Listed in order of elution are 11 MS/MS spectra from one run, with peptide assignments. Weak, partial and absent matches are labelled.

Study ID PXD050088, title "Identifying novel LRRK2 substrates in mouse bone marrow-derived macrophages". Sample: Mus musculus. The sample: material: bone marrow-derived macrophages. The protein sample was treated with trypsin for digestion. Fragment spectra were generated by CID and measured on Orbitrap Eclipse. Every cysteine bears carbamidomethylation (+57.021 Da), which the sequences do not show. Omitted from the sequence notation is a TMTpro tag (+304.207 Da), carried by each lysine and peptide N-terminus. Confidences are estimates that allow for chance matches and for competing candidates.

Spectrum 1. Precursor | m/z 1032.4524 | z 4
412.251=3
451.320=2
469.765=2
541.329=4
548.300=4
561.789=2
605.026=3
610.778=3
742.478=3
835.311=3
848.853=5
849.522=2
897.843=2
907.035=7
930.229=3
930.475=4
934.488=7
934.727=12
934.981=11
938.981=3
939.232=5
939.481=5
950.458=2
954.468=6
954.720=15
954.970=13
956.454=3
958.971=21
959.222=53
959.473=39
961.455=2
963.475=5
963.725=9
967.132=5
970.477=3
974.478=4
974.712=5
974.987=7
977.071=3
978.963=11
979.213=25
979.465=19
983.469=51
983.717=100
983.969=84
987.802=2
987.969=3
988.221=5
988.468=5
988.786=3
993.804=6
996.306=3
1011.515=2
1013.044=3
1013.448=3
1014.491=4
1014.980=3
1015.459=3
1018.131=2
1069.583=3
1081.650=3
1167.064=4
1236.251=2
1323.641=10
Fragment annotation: 451.320: y1 +K, 412.251: y4(2+) +DRT, 469.765: y5(2+) +D, 610.778: y7(2+) +S[+79.9663]D, 897.843: y11(2+), 548.300: b3 +AGD, 1081.650: b5 +TK, 541.329: b5(2+), 849.522: b8(2+) +PSK, 907.035: b9(2+) +D, 605.026: b9(3+), 1167.064: b13(2+), 561.789: y7-H3PO4(2+), 848.853: y11-H3PO4(2+), 977.071: b11-H3PO4(2+)
Best candidate: AGDTKPSKDAS[+79.9663]S[+79.9663]DS[+79.9663]EYDS[+79.9663]DDDRTK
ID confidence: 60%
Other contenders: AGDTKPSKDAS[+79.9663]S[+79.9663]DSEY[+79.9663]DS[+79.9663]DDDRTK - 20%
Protein's organism: Mus musculus

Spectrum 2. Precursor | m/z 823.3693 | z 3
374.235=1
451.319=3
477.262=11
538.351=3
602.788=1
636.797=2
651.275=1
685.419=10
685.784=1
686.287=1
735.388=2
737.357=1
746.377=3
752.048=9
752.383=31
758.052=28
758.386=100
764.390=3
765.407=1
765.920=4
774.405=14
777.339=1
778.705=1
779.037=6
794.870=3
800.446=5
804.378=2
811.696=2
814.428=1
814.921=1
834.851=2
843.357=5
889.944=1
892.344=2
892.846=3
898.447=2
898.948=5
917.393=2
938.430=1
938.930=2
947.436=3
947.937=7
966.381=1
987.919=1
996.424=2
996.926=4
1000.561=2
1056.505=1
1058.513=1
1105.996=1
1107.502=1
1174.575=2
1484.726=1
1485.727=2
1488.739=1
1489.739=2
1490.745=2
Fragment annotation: 451.319: y1 +K, 538.351: y2 +S, 685.419: y3 +F, 800.446: y4 +D, 1000.561: y6 +TV, 996.424: y15(2+), 477.262: b2 +GN[+0.9840], 651.275: b10(2+), 892.344: b14(2+), 947.436: y15-H3PO4(2+), 987.919: y15-NH3(2+), 804.378: b7-H3PO4, 685.784: b11-H3PO4(2+), 843.357: b14-H3PO4(2+), 686.287: b11-H3PO4(2+) iso1, 892.846: b14(2+) iso1, 947.937: y15-H3PO4(2+) iso1, 996.926: y15(2+) iso1
Best candidate: GN[+0.9840]GS[+79.9663]GGSRENS[+79.9663]TVDFSK
ID confidence: 65%

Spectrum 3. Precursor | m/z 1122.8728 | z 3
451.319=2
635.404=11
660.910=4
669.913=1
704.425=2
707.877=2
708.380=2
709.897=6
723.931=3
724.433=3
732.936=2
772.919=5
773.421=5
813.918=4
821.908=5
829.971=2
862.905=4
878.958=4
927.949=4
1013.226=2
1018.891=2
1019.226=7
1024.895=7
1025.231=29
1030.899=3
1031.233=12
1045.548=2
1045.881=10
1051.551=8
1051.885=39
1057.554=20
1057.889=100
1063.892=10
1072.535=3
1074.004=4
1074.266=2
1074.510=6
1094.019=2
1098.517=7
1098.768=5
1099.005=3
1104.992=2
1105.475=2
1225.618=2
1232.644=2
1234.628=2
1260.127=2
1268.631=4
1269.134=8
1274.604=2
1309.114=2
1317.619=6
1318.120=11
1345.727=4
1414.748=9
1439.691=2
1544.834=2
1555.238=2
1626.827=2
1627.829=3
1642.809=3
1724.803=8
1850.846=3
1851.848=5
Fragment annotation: 451.319: y1 +K, 635.404: y3 +PS, 709.897: y7(2+), 1642.809: y9 +GS[+79.9663], 821.908: y9(2+), 927.949: y11(2+) +PD, 1232.644: b8, 1345.727: b9 +L, 1724.803: b12 +S[+79.9663]PD, 862.905: b12(2+), 704.425: y4-H3PO4, 660.910: y7-H3PO4(2+), 1544.834: y9-H3PO4, 772.919: y9-H3PO4(2+), 878.958: y11-H3PO4(2+), 1414.748: b10-H3PO4, 707.877: b10-H3PO4(2+), 1626.827: b12-H3PO4, 813.918: b12-H3PO4(2+), 1850.846: b14-H3PO4, 1274.604: b17-NH3(2+), 1317.619: b18-H3PO4(2+), 708.380: b10-H3PO4(2+) iso1, 773.421: y9-H3PO4(2+) iso1, 1318.120: b18-H3PO4(2+) iso1, 1627.829: b12-H3PO4 iso1, 1851.848: b14-H3PO4 iso1
Best candidate: SPERTEEVLS[+79.9663]PDGS[+79.9663]PSKS[+79.9663]PSK
ID confidence: 80%
Other contenders: SPERTEEVLS[+79.9663]PDGS[+79.9663]PS[+79.9663]KSPSK - 5%
Protein's organism: Mus musculus

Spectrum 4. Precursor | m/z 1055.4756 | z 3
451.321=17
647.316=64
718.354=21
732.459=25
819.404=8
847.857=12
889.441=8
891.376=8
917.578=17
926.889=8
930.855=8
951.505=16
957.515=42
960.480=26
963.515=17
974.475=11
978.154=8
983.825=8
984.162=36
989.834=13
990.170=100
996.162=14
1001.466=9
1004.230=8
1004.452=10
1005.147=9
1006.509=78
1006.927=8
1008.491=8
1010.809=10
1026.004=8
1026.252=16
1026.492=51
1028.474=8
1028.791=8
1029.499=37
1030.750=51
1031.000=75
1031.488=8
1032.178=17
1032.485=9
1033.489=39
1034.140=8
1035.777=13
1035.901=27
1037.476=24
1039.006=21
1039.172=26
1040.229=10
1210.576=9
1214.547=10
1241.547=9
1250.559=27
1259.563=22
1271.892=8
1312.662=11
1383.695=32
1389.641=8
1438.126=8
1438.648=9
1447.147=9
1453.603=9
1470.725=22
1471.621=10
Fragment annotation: 647.316: y5, 718.354: y6 +A, 819.404: y7 +T, 1453.603: y13, 847.857: y16(2+) +PSG, 891.376: y17(2+) +S, 926.889: y18(2+) +A, 889.441: b5, 960.480: b6 +A, 1312.662: b10, 1383.695: b11 +A, 1470.725: b12 +S, 1029.499: b7-H2O
Best candidate: PCPTEASPPAASPSGDSS[+79.9663]PPATAPYDPR
ID confidence: 70%
Other contenders: PCPTEASPPAASPSGDS[+79.9663]SPPATAPYDPR - 15%; PCPTEASPPAASPS[+79.9663]GDSSPPATAPYDPR - 5%
Protein's organism: Mus musculus

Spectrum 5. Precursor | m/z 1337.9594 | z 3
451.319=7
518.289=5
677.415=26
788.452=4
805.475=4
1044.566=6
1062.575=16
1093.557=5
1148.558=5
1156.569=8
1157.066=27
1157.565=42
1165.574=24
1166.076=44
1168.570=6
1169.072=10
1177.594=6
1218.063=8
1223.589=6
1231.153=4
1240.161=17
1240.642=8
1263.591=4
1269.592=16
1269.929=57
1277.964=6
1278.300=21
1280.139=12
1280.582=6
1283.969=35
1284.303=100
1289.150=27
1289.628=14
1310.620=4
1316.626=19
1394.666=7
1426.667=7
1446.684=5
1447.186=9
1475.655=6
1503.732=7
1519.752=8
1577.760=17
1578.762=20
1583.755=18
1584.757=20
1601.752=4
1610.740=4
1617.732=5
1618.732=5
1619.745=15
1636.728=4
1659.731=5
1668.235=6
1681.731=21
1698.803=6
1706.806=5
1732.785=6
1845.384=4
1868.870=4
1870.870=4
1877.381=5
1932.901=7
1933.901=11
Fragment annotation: 451.319: y1 +K, 677.415: y3 +PE, 805.475: y4 +Q, 1062.575: y6 +EQ, 1177.594: y7 +D, 1577.760: y11, 1706.806: y12 +E, 1932.901: y14 +PE, 1165.574: y17(2+) +QRL, 1446.684: y23(2+), 1681.731: b14, 788.452: y4-NH3, 1044.566: y6-H2O, 1289.628: y8-NH3, 1156.569: y17-H2O(2+), 1157.066: y17-NH3(2+), 1394.666: y22-NH3(2+), 518.289: b3-H3PO4, 1583.755: b14-H3PO4, 1617.732: b14-CH4SO, 1168.570: b20-H3PO4(2+), 1618.732: b28-H3PO4(2+), 1157.565: y17-NH3(2+) iso1, 1166.076: y17(2+) iso1, 1169.072: b20-H3PO4(2+) iso1, 1447.186: y23(2+) iso1, 1578.762: y11 iso1, 1584.757: b14-H3PO4 iso1, 1933.901: y14 iso1
Best candidate: S[+79.9663]GSGM[+15.9949]SVISSSSVDQRLPEEPSSEDEQQPEK as its M+1 isotope
ID confidence: 30%
Other contenders: SGS[+79.9663]GM[+15.9949]SVISSSSVDQRLPEEPSSEDEQQPEK as its M+1 isotope - 30%; SGSGM[+15.9949]S[+79.9663]VISSSSVDQRLPEEPSSEDEQQPEK as its M+1 isotope - 20%; S[+79.9663]GSGM[+15.9949]SVISSSSVDQ[+0.9840]RLPEEPSSEDEQQPEK - 10%
Protein's organism: Mus musculus

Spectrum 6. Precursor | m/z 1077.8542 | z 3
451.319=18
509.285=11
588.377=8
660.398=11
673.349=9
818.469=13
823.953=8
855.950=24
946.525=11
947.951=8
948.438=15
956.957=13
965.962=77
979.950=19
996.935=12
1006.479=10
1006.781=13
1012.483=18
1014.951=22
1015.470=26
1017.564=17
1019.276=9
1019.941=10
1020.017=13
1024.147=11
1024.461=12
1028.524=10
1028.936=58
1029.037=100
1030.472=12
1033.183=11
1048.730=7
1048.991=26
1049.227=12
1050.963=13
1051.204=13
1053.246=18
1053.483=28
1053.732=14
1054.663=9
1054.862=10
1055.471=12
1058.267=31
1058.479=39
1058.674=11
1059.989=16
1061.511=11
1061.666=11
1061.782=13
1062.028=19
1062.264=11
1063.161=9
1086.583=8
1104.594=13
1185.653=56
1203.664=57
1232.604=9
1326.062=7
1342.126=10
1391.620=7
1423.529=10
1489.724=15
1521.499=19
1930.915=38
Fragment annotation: 451.319: y1 +K, 588.377: y2 +H, 1014.951: y14(2+), 660.398: b4, 818.469: b6 +SA, 946.525: b7 +Q, 1017.564: b8 +A, 1104.594: b9 +S, 1203.664: b10 +V, 1232.604: y8-H3PO4, 673.349: y9-H3PO4(2+), 1930.915: y14-H3PO4, 965.962: y14-H3PO4(2+), 1055.471: y15-H2O(2+), 1086.583: b9-H2O, 1185.653: b10-H2O, 1342.126: b23-H3PO4(2+)
Best candidate: GGLQSAQASVPTEEELS[+79.9663]STEEEHK
ID confidence: 40%
Other contenders: GGLQSAQASVPTEEELSS[+79.9663]TEEEHK - 35%; GGLQSAQASVPTEEELSST[+79.9663]EEEHK - 15%
Protein's organism: Mus musculus

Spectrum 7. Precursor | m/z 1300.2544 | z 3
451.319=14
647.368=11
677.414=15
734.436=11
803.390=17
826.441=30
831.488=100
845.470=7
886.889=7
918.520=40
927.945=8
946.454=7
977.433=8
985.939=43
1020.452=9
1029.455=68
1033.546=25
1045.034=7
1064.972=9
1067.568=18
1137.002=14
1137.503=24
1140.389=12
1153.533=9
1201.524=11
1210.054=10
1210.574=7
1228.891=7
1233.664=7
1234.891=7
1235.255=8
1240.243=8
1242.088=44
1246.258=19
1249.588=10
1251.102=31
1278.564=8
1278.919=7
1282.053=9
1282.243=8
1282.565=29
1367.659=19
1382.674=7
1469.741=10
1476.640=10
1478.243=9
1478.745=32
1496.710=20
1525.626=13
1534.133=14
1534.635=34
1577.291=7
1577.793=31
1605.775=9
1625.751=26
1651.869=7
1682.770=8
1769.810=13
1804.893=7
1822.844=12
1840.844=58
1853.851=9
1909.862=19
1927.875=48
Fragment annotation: 451.319: y1 +K, 677.414: y3 +PE, 734.436: y4 +G, 831.488: y5 +P, 918.520: y6 +S, 1033.546: y7 +D, 1233.664: y9 +SL, 1605.775: y12 +PDC, 803.390: y12(2+), 886.889: y13(2+) +S[+79.9663], 985.939: y15(2+) +PT, 1029.455: y16(2+) +S, 1064.972: y17(2+) +A, 1137.002: y19(2+) +GS, 1201.524: y20(2+) +E, 1153.533: b8, 1367.659: b10 +TL, 1496.710: b11 +E, 1625.751: b12 +E, 1682.770: b13 +G, 1769.810: b14 +S, 1840.844: b15 +A, 1927.875: b16 +S, 977.433: y15-NH3(2+), 1020.452: y16-H2O(2+), 1822.844: b15-H2O, 1909.862: b16-H2O, 1137.503: y19(2+) iso1
Best candidate: ALSEEM[+15.9949]GDTLEEGSASPTS[+79.9663]PDCSLDSPGPEK as its M+1 isotope
ID confidence: 95%
PTMs: oxidation on M6 and phosphorylation on S19 | Share of listed intensity explained: 57% | Protein's organism: Mus musculus

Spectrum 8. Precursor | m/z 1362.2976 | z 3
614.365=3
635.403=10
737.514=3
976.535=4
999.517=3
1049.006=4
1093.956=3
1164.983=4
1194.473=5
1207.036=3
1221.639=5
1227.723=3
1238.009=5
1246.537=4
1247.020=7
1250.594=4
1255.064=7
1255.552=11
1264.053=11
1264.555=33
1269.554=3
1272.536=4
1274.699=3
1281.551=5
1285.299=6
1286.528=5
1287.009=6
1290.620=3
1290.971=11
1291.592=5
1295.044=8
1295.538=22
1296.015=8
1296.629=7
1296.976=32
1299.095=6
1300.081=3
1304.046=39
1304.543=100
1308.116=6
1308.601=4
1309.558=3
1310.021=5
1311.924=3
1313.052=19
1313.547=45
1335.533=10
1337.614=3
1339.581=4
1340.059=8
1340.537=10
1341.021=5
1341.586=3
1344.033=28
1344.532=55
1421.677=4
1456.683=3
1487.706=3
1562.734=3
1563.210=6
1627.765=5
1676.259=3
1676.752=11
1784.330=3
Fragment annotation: 635.403: y3 +PSK, 1487.706: y11, 1227.723: b5, 614.365: b5(2+), 1299.095: b17(2+), 976.535: y7-H3PO4, 1274.699: y10-H3PO4, 999.517: b12-H3PO4(2+), 1676.259: b25-H3PO4(2+), 1676.752: b25-H3PO4(2+) iso1
Best candidate: DIKFDDS[+79.9663]DTEQIAEEGDDNLANSAS[+79.9663]PSK as its M+1 isotope
ID confidence: 65%
Other contenders: DIKFDDSDT[+79.9663]EQIAEEGDDNLANSAS[+79.9663]PSK as its M+1 isotope - 15%; DIKFDDS[+79.9663]DTEQIAEEGDDNLANS[+79.9663]ASPSK as its M+1 isotope - 5%
Protein's organism: Mus musculus

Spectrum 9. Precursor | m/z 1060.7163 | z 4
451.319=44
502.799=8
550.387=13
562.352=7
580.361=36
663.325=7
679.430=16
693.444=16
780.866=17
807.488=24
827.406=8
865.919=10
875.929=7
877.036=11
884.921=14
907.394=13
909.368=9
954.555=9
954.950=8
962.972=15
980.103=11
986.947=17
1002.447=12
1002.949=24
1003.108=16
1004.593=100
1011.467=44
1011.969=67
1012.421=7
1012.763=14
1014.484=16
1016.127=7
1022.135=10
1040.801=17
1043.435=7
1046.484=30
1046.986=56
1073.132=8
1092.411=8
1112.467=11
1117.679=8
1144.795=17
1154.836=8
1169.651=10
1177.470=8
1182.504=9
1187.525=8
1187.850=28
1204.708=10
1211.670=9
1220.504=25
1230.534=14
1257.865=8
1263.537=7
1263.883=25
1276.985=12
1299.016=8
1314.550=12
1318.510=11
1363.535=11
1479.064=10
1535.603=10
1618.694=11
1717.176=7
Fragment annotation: 451.319: y1 +K, 580.361: y2 +E, 693.444: y3 +L, 807.488: y4 +N, 954.555: y5 +F, 1169.651: y7 +TN, 780.866: b11(2+), 865.919: b13(2+) +GL, 1276.985: b19(2+), 1479.064: b23(2+), 1535.603: b24(2+) +I, 562.352: y2-H2O, 1318.510: b20-H2O(2+)
Best candidate: EQTGQM[+15.9949]ADHLEGLS[+79.9663]S[+79.9663]DDEETSTDITNFNLEK as its M+1 isotope
ID confidence: 40%
Other contenders: EQTGQM[+15.9949]ADHLEGLSS[+79.9663]DDEETS[+79.9663]TDITNFNLEK as its M+1 isotope - 10%; EQTGQM[+15.9949]ADHLEGLS[+79.9663]SDDEETS[+79.9663]TDITNFNLEK as its M+1 isotope - 10%

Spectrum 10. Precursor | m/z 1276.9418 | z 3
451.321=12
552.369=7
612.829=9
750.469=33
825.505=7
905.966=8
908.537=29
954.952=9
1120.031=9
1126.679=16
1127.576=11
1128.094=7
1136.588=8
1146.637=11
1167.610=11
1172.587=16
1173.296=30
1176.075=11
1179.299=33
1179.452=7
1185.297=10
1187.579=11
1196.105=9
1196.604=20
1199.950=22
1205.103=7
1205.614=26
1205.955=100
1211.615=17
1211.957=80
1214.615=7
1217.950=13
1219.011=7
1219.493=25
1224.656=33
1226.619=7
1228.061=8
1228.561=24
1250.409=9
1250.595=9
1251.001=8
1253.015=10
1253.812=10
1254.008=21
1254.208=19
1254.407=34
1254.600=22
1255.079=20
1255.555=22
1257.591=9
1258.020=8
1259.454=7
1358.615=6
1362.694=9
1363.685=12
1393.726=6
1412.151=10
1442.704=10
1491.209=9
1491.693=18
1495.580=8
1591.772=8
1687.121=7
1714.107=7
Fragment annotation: 451.321: y1 +K, 552.369: y2 +T, 750.469: y4 +PT, 1224.656: y8, 612.829: y8(2+), 1591.772: y11 +LSS[+79.9663], 1412.151: y22(2+), 825.505: b4, 954.952: b13(2+), 1176.075: b17(2+), 1126.679: y8-H3PO4, 908.537: b5-H3PO4, 1172.587: b7-H3PO4, 905.966: b13-H3PO4(2+)
Best candidate: HQVRT[+79.9663]PS[+79.9663]PLALEDTVELSS[+79.9663]PPLS[+79.9663]PTTK
ID confidence: 85%
PTMs: phosphorylation on T5, phosphorylation on S7, phosphorylation on S19 and phosphorylation on S23 | Share of listed intensity explained: 20% | Protein's organism: Mus musculus

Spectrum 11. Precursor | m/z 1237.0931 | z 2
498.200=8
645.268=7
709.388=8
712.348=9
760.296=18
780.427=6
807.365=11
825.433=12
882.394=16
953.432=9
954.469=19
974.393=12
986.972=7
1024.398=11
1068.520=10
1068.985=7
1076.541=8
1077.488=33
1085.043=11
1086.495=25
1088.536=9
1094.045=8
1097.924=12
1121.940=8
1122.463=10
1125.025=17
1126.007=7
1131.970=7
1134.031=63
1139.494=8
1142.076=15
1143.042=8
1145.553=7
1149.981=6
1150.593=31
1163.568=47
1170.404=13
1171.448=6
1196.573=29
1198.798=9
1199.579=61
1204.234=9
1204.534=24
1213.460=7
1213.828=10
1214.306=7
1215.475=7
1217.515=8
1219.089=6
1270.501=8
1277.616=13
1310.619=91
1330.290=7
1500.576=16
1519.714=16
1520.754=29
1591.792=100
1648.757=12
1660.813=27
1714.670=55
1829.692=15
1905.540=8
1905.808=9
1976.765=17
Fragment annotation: 882.394: y8, 953.432: y9 +A, 1163.568: y11 +PL, 1277.616: y12 +N, 1519.714: y14 +NQ, 1648.757: y15 +E, 712.348: b3 +DYE, 825.433: b4 +I, 954.469: b5 +E, 1068.520: b6 +N, 1196.573: b7 +Q, 1310.619: b8 +N, 1520.754: b10 +PL, 1591.792: b11 +A, 1145.553: y11-H2O, 1660.813: b12-H3PO4
Best candidate: DYEIENQNPLAS[+79.9663]PTNTLLG
ID confidence: 85%
Other contenders: DYEIENQNPLASPT[+79.9663]NTLLG - 10%
PTMs: phosphorylation on S12 | Share of listed intensity explained: 40% | Protein's organism: Mus musculus